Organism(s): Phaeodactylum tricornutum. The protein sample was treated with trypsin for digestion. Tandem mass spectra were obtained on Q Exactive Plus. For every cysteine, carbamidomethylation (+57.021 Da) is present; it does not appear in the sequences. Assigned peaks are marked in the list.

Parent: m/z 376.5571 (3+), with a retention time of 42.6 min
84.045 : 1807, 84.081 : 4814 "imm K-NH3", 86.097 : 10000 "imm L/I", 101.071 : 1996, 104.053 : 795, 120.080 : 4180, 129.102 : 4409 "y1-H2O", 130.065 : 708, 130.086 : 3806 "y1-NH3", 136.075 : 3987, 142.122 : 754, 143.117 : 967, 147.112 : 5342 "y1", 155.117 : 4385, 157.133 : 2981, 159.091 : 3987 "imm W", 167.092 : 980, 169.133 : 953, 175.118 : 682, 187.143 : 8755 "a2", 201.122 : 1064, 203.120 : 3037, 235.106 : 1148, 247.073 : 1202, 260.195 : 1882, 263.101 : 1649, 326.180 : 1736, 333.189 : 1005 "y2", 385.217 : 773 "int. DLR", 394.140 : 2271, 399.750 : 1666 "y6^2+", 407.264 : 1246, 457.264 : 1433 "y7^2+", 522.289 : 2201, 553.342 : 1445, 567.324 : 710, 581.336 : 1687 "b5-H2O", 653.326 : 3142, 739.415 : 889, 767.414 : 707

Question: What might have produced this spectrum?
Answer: TIDLRPVWK - firm, 99%

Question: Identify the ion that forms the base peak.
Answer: The ion observed at m/z 86.097 is imm L/I. It represents the immonium ion of leucine or isoleucine.

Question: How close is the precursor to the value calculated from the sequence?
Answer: The theoretical value, m/z 376.5572, yields a relative error of -0.4 ppm.